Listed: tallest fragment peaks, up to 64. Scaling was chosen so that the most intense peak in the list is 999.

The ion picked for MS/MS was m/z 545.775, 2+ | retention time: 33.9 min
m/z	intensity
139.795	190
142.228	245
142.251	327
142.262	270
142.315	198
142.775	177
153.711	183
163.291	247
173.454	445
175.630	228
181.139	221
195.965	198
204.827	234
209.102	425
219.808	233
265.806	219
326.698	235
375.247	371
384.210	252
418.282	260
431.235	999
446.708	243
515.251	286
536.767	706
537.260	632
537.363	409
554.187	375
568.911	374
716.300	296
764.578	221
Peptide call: HADDDR(+6)PPR(+6) (99%)
PTMs: a heavy SILAC label on R6 and a heavy SILAC label on R9
Monoisotopic mass: 1089.5354 Da
Matched intensity: 43%
Bonds covered: 6 of 8
Precursor neutral mass: 1089.535 Da
Order not shown by the fragments: H1-A2
Peak assignments:
181.139,y1
375.247,y3
537.363,y4
326.698,y5^2
384.210,y6^2
209.102,b2
554.187,b5
716.300,b6
446.708,b8-H2O^2
536.767,precursor-H2O^2
537.260,precursor-NH3^2

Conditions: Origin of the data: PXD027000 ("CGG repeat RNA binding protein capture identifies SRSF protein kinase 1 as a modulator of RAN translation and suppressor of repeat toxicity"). The sample originates from Homo sapiens. Triplex SILAC HEK293T, PP7-tagged RNA baits captured with PCP-3xFLAG on M2 FLAG beads; on-bead DTT reduction and trypsin digestion; 50 cm PepMap C18 nano-LC, 180 min gradient; Orbitrap Fusion. Experimental condition: strain: HEK293T; material: cells; extract: FLAG pull-down of PP7-tagged RNA. The protease here was trypsin. Recorded with HCD fragmentation (instrument: Orbitrap Fusion).